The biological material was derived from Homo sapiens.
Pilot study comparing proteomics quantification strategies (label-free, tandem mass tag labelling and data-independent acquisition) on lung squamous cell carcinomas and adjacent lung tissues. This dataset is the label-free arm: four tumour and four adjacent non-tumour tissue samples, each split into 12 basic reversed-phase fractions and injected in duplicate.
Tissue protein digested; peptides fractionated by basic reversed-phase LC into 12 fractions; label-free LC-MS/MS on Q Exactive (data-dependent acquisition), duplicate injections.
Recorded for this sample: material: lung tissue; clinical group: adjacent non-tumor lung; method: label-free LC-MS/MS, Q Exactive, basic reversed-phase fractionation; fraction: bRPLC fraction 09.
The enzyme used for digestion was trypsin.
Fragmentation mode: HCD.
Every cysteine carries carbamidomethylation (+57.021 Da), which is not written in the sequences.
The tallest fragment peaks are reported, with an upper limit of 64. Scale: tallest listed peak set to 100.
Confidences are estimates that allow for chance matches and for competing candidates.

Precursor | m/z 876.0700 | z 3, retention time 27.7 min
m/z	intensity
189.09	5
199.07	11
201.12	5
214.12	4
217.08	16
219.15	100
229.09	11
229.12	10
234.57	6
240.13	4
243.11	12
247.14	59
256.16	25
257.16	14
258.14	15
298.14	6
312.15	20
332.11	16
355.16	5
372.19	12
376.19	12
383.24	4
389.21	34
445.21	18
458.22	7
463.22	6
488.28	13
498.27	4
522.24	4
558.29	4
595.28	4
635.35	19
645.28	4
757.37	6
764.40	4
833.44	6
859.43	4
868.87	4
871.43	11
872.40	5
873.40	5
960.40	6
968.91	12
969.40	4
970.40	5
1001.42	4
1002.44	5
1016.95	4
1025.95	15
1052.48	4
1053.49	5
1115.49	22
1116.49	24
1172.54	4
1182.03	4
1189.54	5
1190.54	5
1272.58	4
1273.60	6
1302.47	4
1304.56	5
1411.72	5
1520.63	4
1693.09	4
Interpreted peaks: 189.09 [int ES-CO]; 199.07 [int ES-H2O]; 201.12 [int SI]; 214.12 [int VN]; 217.08 [int ES]; 219.15 [a2]; 229.09 [int NN]; 229.12 [int VE]; 243.11 [int NQ]; 247.14 [b2]; 257.16 [y2-H2O]; 258.14 [y2-NH3]; 332.11 [int TDD]; 372.19 [y3-NH3]; 376.19 [b3]; 389.21 [y3]; 445.21 [b4-H2O]; 463.22 [b4]; 488.28 [y4]; 558.29 [b5-H2O]; 595.28 [y9++]; 635.35 [y5]; 764.40 [y6]; 960.40 [y16-NH3++]; 968.91 [y16++]; 1016.95 [y17-NH3++]; 1052.48 [y8]; 1053.49 [y8 isotope]; 1116.49 [y19-H2O++]; 1189.54 [y9]; 1190.54 [y9 isotope]; 1304.56 [y10]; 1520.63 [y12]
Candidates, best first:
1. FVESILSNNTTDDHCQEFVNQK picked at isotope +1 - probable, 90%
Formula: C111H169N31O41S
Theoretical neutral mass: 2624.1813 Da
Matched intensity: 69%
Cleavages seen: 12 of 21
Species: Homo sapiens
Residues whose order the peaks leave open: F1-V2, S7-T10, T11-D12, C15-Q16, N20-K22